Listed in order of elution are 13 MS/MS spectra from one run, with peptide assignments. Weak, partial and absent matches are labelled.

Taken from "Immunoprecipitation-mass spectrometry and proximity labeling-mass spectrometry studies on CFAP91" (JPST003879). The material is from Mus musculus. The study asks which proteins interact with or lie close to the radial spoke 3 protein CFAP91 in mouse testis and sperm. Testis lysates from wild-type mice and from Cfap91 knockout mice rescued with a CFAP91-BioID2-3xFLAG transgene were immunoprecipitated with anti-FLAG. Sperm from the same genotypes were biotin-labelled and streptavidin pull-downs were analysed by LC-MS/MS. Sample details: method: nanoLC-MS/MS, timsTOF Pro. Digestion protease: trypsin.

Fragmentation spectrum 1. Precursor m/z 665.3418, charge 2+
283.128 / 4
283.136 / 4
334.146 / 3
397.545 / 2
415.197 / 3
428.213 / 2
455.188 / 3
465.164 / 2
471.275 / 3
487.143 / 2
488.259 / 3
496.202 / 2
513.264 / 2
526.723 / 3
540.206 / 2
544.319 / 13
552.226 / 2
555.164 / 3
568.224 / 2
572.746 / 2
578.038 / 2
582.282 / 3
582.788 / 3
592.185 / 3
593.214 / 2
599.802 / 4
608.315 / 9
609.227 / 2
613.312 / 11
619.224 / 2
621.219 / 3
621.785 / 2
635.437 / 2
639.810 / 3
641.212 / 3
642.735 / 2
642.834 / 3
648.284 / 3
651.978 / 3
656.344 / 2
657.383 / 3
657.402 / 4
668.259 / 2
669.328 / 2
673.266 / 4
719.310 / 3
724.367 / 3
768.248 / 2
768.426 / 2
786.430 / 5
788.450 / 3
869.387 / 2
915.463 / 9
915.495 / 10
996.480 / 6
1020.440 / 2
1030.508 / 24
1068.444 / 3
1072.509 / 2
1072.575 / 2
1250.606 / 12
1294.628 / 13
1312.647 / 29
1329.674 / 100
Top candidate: NK(+57.02)DEEIQQLR
Match confidence: 60%
Other possibilities: (+57.02)-NKDEEIQQLR, probability 15%
Too few site-determining ions to place the modification firmly.
Assigned peaks for the first candidate: y4 = 544.319, y5 = 657.402, y7 = 915.495, y8 = 1030.508, y9²⁺ = 608.315, b3 = 415.197, b5 = 673.266, y6-H2O = 768.426, y9-NH3²⁺ = 599.802, b2-NH3 = 283.136, parent-H2O²⁺ = 656.344, parent = 1329.674

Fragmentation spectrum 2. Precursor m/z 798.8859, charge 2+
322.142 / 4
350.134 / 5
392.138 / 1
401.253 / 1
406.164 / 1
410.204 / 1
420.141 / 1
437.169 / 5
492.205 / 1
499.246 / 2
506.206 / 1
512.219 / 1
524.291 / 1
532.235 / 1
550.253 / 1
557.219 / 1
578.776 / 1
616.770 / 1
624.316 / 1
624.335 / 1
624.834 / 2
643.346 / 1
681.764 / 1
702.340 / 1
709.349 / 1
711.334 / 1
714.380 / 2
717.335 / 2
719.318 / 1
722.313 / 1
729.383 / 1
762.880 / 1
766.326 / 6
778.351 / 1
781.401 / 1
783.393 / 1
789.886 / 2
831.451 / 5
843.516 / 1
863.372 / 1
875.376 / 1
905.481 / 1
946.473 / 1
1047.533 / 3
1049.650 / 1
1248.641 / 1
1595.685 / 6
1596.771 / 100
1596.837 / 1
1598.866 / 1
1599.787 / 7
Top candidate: (+57.02)-YESLTDPSKLDSGK
Match confidence: 40%
Assigned peaks: y8 = 831.451, y9 = 946.473, y10 = 1047.533, y12²⁺ = 624.335, b2 = 350.134, b3 = 437.169, b4 = 550.253, b6 = 766.326, b7 = 863.372, b4-H2O = 532.235, b13-NH3²⁺ = 717.335, a2 = 322.142, parent-H2O²⁺ = 789.886, parent = 1596.771

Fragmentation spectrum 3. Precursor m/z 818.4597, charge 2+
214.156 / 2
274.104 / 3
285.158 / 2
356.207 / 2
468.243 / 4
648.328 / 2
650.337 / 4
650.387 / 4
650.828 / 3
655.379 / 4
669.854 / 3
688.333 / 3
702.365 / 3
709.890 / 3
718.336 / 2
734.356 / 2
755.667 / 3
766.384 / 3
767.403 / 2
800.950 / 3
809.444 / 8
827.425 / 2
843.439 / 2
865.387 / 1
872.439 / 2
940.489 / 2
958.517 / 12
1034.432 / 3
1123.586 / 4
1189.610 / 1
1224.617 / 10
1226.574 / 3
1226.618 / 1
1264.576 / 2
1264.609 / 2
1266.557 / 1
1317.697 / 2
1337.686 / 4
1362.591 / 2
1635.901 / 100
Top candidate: (+57.02)-IKIEHPGLSIGDTAK
Match confidence: 35%
Assigned peaks: y10 = 958.517, y12 = 1224.617, y13 = 1337.686, b12 = 1317.697, b13²⁺ = 709.890, parent-H2O²⁺ = 809.444, parent = 1635.901

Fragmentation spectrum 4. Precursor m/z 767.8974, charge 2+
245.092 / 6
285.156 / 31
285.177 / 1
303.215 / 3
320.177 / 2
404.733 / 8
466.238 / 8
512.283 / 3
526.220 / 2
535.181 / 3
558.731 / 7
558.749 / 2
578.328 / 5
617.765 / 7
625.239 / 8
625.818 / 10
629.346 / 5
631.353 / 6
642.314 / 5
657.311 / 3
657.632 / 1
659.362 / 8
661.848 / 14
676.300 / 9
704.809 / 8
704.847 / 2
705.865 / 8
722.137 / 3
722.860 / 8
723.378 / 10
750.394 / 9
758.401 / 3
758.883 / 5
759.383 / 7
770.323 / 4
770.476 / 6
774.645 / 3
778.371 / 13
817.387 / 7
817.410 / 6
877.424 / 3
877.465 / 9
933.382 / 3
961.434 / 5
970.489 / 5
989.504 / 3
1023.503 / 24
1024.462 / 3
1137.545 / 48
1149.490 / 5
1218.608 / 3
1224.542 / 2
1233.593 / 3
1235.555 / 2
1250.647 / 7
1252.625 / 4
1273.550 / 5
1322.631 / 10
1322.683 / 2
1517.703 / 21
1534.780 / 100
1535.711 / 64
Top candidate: (+57.02)-GVAINFVTEEDKR
Match confidence: 25%
Assigned peaks: y2 = 303.215, y8 = 1023.503, y9 = 1137.545, y10 = 1250.647, y10²⁺ = 625.818, b3 = 285.156, b5 = 512.283, b6 = 659.362, y10-NH3 = 1233.593, b6-NH3 = 642.314, b9-H2O = 970.489, a6 = 631.353, parent-H2O²⁺ = 758.883, parent-NH3²⁺ = 759.383, parent = 1534.780

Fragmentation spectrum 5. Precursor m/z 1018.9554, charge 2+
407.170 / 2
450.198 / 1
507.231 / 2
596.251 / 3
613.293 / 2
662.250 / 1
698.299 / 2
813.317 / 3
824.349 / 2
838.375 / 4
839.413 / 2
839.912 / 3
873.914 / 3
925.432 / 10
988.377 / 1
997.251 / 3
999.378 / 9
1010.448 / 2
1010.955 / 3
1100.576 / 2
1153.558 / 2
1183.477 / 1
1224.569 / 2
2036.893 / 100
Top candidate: (+57.02)-FSGWYDADLSPAGHEEAK
Match confidence: 35%
Assigned peaks: y5 = 613.293, y9 = 925.432, y11 = 1153.558, y12 = 1224.569, b5 = 698.299, b6 = 813.317, b8 = 999.378, parent-NH3²⁺ = 1010.448, parent = 2036.893, parent-NH3²⁺ isotope = 1010.955

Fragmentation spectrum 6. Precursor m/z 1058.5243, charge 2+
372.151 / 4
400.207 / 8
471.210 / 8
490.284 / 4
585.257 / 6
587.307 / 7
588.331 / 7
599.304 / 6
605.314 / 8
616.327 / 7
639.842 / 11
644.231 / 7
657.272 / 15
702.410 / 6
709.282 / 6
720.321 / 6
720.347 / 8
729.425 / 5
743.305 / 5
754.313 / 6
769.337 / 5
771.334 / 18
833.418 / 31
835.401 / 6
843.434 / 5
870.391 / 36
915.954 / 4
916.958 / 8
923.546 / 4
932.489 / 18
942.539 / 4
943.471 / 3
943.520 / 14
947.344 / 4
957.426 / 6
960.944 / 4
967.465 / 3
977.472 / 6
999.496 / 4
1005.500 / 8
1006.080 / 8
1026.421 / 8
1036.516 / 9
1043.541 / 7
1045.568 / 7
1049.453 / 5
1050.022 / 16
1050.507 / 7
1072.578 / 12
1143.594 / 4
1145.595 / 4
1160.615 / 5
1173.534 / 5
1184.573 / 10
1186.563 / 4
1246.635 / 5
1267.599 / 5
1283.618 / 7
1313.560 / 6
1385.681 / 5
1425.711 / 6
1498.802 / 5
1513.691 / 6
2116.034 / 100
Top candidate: (+57.02)-VENQENVSNLVIDDTELK
Match confidence: 75%
Assigned peaks: y4 = 490.284, y5 = 605.314, y6 = 720.347, y7 = 833.418, y8 = 932.489, y9 = 1045.568, y11 = 1246.635, y16²⁺ = 915.954, b5 = 657.272, b6 = 771.334, b7 = 870.391, b8 = 957.426, b10 = 1184.573, b11 = 1283.618, y5-H2O = 587.307, b6-NH3 = 754.313, parent-NH3²⁺ = 1050.022, parent = 2116.034, internal ENQ = 372.151

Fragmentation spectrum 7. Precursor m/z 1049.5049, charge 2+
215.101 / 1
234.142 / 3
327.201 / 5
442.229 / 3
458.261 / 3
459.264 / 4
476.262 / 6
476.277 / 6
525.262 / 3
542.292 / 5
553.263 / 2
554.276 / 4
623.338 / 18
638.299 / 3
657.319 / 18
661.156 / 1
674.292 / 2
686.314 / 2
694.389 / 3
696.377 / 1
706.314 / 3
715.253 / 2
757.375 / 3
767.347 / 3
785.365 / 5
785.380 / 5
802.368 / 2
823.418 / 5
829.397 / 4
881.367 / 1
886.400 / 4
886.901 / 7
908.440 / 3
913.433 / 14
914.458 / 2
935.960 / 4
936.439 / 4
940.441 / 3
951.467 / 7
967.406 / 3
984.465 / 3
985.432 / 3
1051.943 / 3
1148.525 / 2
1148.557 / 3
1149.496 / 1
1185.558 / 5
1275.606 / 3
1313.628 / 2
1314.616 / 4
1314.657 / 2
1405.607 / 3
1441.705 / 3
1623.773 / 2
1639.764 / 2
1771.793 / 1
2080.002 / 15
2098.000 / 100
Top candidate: (+57.02)-GIVDQSQQAYQEAFEISK
Match confidence: 70%
Assigned peaks: y2 = 234.142, y4 = 476.277, y5 = 623.338, y6 = 694.389, y7 = 823.418, y8 = 951.467, y10 = 1185.558, y11 = 1313.628, y12 = 1441.705, y15 = 1771.793, y15²⁺ = 886.400, y16²⁺ = 935.960, b3 = 327.201, b4 = 442.229, b6 = 657.319, b7 = 785.380, b8 = 913.433, b9 = 984.465, b11 = 1275.606, y4-H2O = 458.261, y14-NH3 = 1639.764, b5-NH3 = 553.263, parent = 2098.000, y15²⁺ isotope = 886.901

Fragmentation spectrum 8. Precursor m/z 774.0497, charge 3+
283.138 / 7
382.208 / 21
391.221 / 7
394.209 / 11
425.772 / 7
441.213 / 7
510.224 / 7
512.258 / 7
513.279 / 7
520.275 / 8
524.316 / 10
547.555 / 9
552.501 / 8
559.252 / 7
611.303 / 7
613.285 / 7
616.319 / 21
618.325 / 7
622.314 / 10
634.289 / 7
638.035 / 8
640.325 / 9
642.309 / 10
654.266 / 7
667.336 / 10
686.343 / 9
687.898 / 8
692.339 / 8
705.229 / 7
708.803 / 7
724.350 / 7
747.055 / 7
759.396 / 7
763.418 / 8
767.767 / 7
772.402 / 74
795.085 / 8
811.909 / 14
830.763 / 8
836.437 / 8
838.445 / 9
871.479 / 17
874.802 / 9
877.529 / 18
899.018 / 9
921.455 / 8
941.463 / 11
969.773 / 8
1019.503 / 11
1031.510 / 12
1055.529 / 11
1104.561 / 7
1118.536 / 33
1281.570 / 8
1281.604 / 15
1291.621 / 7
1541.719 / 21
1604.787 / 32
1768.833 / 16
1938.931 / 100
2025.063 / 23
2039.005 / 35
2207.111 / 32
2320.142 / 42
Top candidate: (+57.02)-GPAVGIDLGTTYSC(+57.02)VGVFQHGK
Match confidence: 65%
Assigned peaks: y5 = 616.319, y7 = 772.402, y8 = 871.479, y9 = 1031.510, y10 = 1118.536, y11 = 1281.604, y16 = 1768.833, y17²⁺ = 941.463, y18 = 1938.931, y19²⁺ = 1019.503, b3 = 283.138, b4 = 382.208, b7 = 667.336, parent = 2320.142, internal VFQH = 512.258

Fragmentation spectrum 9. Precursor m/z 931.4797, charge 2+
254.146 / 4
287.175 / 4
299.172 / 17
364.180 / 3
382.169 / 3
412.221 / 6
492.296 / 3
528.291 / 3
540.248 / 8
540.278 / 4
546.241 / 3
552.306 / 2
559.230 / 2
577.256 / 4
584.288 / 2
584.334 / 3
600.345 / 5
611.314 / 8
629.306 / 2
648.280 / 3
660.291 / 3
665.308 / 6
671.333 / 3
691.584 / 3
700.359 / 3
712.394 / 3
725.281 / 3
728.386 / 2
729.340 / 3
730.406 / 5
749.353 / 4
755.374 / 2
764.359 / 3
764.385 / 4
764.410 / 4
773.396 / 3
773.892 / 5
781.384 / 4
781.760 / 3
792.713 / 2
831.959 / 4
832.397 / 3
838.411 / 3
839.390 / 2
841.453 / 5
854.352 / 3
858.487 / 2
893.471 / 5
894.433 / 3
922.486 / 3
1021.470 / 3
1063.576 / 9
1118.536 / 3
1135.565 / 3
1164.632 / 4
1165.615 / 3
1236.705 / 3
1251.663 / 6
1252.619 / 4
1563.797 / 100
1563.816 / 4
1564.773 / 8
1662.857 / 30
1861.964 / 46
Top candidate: (+57.02)-AAVPSGASTGIYEALELR
Match confidence: 40%
Assigned peaks: y6 = 730.406, y7 = 893.471, y9 = 1063.576, y10 = 1164.632, y11 = 1251.663, y15 = 1563.797, y16 = 1662.857, b3 = 299.172, b6 = 540.278, b7 = 611.314, y5-NH3 = 584.334, y6-H2O = 712.394, y15-H2O²⁺ = 773.396, y15-NH3²⁺ = 773.892, b9-H2O = 781.384, b10-H2O = 838.411, parent-H2O²⁺ = 922.486, parent = 1861.964

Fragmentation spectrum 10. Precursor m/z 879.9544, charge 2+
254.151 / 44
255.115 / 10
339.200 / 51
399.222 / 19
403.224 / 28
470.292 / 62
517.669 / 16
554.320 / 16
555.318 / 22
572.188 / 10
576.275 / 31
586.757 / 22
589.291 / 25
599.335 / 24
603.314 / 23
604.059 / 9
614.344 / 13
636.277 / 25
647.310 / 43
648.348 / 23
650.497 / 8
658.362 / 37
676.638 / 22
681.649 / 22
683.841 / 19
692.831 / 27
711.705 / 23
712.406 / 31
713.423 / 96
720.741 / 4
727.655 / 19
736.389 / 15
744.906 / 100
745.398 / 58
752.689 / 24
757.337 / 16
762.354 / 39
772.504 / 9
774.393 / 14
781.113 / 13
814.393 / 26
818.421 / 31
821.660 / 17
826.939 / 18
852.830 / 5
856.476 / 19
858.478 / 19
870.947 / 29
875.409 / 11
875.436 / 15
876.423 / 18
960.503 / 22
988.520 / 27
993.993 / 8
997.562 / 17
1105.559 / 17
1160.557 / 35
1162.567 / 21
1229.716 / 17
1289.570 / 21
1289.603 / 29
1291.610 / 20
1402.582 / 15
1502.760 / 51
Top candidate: (+57.02)-VTVLEGDILDAQC(+57.02)LR
Match confidence: 40%
Assigned peaks: y6 = 762.354, y7 = 875.436, y8 = 988.520, y10 = 1160.557, y11 = 1289.603, b4 = 470.292, b5 = 599.335, b9 = 997.562, y12-H2O²⁺ = 692.831, b3-H2O = 339.200, parent-H2O²⁺ = 870.947, internal VLEG = 399.222

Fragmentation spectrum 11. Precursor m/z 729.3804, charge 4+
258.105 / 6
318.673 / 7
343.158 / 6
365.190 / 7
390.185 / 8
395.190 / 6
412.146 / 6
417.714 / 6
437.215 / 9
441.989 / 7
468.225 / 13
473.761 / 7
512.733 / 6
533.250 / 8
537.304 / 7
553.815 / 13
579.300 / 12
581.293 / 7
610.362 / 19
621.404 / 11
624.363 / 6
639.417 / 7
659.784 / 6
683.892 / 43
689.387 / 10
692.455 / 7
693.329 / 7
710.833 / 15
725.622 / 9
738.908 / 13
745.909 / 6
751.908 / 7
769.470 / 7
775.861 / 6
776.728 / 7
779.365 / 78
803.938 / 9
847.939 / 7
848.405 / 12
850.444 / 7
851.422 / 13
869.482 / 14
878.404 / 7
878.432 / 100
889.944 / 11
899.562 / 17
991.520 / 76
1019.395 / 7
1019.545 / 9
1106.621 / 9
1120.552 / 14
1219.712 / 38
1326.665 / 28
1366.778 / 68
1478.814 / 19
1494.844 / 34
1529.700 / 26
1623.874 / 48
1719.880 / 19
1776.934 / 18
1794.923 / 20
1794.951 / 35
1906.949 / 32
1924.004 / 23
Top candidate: LGEHNIN(+0.98)VLEGNEQFIDAANIIKHPK
Match confidence: 65%
Other possibilities: LGEHN(+0.98)INVLEGNEQFIDAANIIKHPK, probability 20%
Too few site-determining ions to place the modification firmly.
Assigned peaks for the first candidate: y10 = 1106.621, y10²⁺ = 553.815, y11 = 1219.712, y11²⁺ = 610.362, y12 = 1366.778, y12²⁺ = 683.892, y13 = 1494.844, y14 = 1623.874, y15²⁺ = 869.482, y16 = 1794.951, y17 = 1924.004, b4 = 437.215, b7 = 779.365, b7²⁺ = 390.185, b8 = 878.432, b9 = 991.520, b10 = 1120.552, b13²⁺ = 710.833, b15²⁺ = 848.405, y13-H2O²⁺ = 738.908, y14-NH3²⁺ = 803.938, y16-H2O = 1776.934, y17-NH3 = 1906.949, b5-H2O = 533.250, a8 = 850.444, internal EQ = 258.105, internal NIN(+0.98) = 343.158, internal HNI = 365.190

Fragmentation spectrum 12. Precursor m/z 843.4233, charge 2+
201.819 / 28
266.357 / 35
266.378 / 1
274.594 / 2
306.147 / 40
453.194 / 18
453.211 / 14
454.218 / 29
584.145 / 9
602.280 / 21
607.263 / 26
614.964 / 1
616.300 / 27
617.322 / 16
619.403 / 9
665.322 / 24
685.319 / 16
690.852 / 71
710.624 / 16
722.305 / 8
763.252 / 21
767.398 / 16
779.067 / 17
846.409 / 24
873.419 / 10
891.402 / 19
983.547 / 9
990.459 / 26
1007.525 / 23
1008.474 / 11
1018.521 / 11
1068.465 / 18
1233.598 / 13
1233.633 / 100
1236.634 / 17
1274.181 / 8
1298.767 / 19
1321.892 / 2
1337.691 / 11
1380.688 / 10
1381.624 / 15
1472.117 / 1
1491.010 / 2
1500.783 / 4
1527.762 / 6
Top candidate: (+57.02)-TFFPEEISSMVLTK
Match confidence: 35%
Assigned peaks: y9 = 1007.525, y11 = 1233.633, y11²⁺ = 617.322, y12 = 1380.688, y12²⁺ = 690.852, y13 = 1527.762, b2 = 306.147, b3 = 453.211, b8 = 1008.474, b8-H2O = 990.459

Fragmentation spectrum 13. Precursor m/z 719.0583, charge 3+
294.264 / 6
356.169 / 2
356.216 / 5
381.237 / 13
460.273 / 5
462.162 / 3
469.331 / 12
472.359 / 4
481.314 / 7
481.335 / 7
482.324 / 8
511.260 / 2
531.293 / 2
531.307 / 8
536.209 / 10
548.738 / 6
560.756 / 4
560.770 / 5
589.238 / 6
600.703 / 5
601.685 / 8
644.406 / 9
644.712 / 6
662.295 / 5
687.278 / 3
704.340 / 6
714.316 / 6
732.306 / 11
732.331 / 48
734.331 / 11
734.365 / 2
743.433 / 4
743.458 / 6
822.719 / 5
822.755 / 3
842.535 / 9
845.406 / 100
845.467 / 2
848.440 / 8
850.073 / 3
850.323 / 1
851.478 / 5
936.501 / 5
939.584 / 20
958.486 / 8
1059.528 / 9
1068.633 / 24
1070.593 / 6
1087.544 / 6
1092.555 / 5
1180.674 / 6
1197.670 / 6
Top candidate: (+57.02)-HPDEPVLLEEPVVLALAEK
Match confidence: 70%
Assigned peaks: y4 = 460.273, y5 = 531.307, y6 = 644.406, y7 = 743.458, y8 = 842.535, y9 = 939.584, y10 = 1068.633, y11 = 1197.670, b4 = 536.209, b6 = 732.331, b7 = 845.406, b8 = 958.486, b9 = 1087.544, b15²⁺ = 848.440, b6-H2O = 714.316, internal LLE = 356.216